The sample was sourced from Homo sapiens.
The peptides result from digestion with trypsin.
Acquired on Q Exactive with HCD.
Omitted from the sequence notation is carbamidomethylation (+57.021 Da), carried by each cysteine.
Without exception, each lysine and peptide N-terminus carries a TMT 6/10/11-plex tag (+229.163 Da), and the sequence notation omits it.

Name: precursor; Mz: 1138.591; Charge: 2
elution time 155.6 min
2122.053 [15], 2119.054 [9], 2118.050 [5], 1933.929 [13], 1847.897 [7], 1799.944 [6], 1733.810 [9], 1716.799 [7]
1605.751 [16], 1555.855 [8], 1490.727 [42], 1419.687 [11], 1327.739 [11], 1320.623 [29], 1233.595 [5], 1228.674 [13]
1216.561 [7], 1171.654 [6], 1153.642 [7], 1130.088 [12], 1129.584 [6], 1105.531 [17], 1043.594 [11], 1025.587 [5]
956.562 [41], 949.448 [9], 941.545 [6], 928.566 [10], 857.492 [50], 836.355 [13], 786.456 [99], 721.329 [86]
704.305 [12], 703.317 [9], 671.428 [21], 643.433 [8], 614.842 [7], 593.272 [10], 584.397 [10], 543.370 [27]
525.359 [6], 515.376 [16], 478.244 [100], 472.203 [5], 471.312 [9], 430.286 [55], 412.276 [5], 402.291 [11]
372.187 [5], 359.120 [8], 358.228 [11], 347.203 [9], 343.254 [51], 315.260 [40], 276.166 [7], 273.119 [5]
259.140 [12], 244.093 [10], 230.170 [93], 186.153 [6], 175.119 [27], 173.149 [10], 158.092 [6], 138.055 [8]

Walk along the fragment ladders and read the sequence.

The 2+ precursor at m/z 1138.591 corresponds to a neutral mass of 2275.167 Da.

The y-ion series, read from the C-terminus, with a start of 19.018 (water plus a proton):
y1 175.119: +156.101 = R
y2 276.166: +101.047 = T
y3 347.203: +71.037 = A
y4 478.244: +131.041 = M
y5 593.272: +115.028 = D
y6 721.329: +128.057 = Q
y7 836.355: +115.026 = D
y8 949.448: +113.093 = L/I
y? 1105.531: +156.083 = tentatively R, or G + V, order unknown
y? 1233.595: +128.064 = Q
y? 1320.623: +87.028 = S
y? 1419.687: +99.064 = V
y? 1490.727: +71.040 = A
y? 1605.751: +115.024 = D
y? 1733.810: +128.059 = Q
y? 1933.929: +200.119 = tentatively L/I + S, or T + V, order unknown
Gap from the last y ion to MH+: 342.25 = L/I with the terminal +229.16

b ions, from the N-terminus, starting at a proton (1.007):
b1 343.254: +342.247 = L/I with the terminal +229.16
b2 430.286: +87.032 = S
b3 543.370: +113.084 = L/I
b4 671.428: +128.058 = Q
b5 786.456: +115.028 = D
b6 857.492: +71.036 = A
b7 956.562: +99.070 = V
b8 1043.594: +87.032 = S
b9 1171.654: +128.060 = Q
b10 1228.674: +57.020 = G
b11 1327.739: +99.065 = V
b13 1555.855: +228.116 = tentatively D + L/I, or E + V, order unknown

The sequence assigned to this spectrum is LSLQDAVSQGVIDQDMATR, and its computed mass is 2275.168 Da. Note that the steps do not separate L from I.

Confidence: firm
Assignments: 158.092 y1-NH3, 175.119 y1, 230.170 intact tag, 244.093 internal QD, 259.140 y2-NH3, 273.119 internal SQG, 276.166 y2, 315.260 a1, 343.254 b1, 347.203 y3, 359.120 internal DQD, 372.187 internal VSQG, 402.291 a2, 412.276 b2-H2O, 430.286 b2, 472.203 internal IDQD, 478.244 y4, 515.376 a3, 525.359 b3-H2O, 543.370 b3, 593.272 y5, 643.433 a4, 671.428 b4, 703.317 y6-H2O, 704.305 y6-NH3, 721.329 y6, 786.456 b5, 836.355 y7, 857.492 b6, 928.566 a7, 949.448 y8, 956.562 b7, 1025.587 b8-H2O, 1043.594 b8, 1105.531 y10, 1129.584 precursor-H2O 2+, 1130.088 precursor-NH3 2+, 1153.642 b9-H2O, 1171.654 b9, 1216.561 y11-NH3, 1228.674 b10, 1233.595 y11, 1320.623 y12, 1327.739 b11, 1419.687 y13, 1490.727 y14, 1555.855 b13, 1605.751 y15, 1716.799 y16-NH3, 1733.810 y16, 1933.929 y18